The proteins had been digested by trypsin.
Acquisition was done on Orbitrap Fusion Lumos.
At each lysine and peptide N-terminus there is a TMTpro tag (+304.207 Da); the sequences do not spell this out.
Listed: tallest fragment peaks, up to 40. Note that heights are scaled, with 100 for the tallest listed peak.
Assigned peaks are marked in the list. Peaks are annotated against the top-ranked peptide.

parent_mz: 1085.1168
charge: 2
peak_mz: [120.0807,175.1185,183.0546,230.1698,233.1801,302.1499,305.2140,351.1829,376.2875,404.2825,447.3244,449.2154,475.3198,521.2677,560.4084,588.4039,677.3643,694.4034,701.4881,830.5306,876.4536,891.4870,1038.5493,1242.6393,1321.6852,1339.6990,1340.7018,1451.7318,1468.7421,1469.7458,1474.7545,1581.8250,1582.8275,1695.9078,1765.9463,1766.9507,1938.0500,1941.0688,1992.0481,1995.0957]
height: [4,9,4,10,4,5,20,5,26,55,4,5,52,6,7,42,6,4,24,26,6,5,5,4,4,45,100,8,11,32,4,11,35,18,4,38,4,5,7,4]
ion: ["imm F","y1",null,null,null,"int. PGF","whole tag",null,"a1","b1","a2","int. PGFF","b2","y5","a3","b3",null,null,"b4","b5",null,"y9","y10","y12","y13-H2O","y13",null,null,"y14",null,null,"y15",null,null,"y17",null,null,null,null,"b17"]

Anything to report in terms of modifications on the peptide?
No, none to report.

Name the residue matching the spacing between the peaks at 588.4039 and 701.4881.
The peaks are 113.0842 apart, matching leucine or isoleucine (L/I) with residue mass 113.0841.

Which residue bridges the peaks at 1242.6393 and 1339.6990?
Spacing 97.0597 -> proline (P), residue mass 97.0528.

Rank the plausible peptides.
VAIIEPGFFLTGVTSSAR
How sure: 0.99

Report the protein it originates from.
Retinol dehydrogenase 16 (Rdh16, O54909), residues 201 to 218; number of other genes with the same peptide: 2.

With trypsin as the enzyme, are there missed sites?
No.

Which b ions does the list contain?
b1, b2, b3, b4, b5 and b17.